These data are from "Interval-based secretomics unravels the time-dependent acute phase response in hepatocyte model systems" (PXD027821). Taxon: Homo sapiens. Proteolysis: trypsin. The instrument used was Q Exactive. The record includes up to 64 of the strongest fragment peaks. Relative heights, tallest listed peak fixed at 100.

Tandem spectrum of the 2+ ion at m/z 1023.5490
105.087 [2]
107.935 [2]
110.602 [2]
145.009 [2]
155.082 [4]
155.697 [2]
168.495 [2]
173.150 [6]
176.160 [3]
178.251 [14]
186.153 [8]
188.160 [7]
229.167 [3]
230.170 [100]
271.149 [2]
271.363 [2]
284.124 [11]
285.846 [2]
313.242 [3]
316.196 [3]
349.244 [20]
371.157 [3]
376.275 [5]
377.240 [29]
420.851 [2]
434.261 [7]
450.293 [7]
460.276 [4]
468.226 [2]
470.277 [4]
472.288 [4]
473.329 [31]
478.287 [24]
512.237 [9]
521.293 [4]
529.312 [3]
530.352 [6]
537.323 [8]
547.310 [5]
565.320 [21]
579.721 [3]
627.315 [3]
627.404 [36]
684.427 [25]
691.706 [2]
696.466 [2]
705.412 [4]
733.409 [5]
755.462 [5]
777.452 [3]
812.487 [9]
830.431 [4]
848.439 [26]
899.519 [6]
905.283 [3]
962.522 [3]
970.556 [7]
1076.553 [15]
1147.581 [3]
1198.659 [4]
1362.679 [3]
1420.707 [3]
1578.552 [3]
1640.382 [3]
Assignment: [TMT6plex]-FTSPADLDASGAGPGPK[TMT6plex]
Certainty: confident
PTMs: a TMT 6/10/11-plex tag on the N-terminus and a TMT 6/10/11-plex tag on K17
Matched intensity: 79%
Backbone bonds with an ion: 14 of 16
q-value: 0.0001
Observed mass: 2045.083 Da
Order taken from the database: P4-A5, L7-D8
Identified fragments: y1 376.275, y2 473.329, y3 530.352, y4 627.404, y5 684.427, y6 755.462, y7 812.487, y8 899.519, y9 970.556, y11 1198.659, b1 377.240, b2 478.287, b3 565.320, b5 733.409, b6 848.439, b8 1076.553, b9 1147.581, b12 1362.679, b2-H2O 460.276, b3-H2O 547.310, b6-H2O 830.431, a1 349.244, a2 450.293, a3 537.323, a5 705.412, int GP 155.082, int PAD 284.124, int SPAD 371.157, int PADLD 512.237, intact tag 230.170